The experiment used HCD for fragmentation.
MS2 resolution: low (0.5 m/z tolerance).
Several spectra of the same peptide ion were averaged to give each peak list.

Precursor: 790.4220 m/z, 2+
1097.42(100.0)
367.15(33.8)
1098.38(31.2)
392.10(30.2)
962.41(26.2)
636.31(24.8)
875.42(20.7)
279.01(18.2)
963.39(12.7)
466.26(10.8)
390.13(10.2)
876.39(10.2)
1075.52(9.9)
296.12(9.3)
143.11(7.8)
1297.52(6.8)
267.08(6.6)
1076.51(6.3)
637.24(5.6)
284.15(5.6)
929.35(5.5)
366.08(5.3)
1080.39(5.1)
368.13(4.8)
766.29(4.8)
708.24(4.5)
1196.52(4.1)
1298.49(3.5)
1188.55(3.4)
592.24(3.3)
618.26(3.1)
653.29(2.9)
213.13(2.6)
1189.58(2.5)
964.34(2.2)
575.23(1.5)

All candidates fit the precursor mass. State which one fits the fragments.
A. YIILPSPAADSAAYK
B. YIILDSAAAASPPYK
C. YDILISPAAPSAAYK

YDILISPAAPSAAYK, candidate C. Totals of matched b and y ions: 1 for A, 6 for B and 9 for C.

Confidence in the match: confident
Ion assignments:
- 636.31: y6
- 390.13: y8 2+ +AA
- 875.42: y9 +P
- 962.41: y10 +S
- 1075.52: y11 +I
- 1188.55: y12 +L
- 279.01: b2 +YD
- 392.10: b3 +I
- 637.24: y6 M+1
- 876.39: y9 M+1
- 963.39: y10 M+1
- 1076.51: y11 M+1
- 1189.58: y12 M+1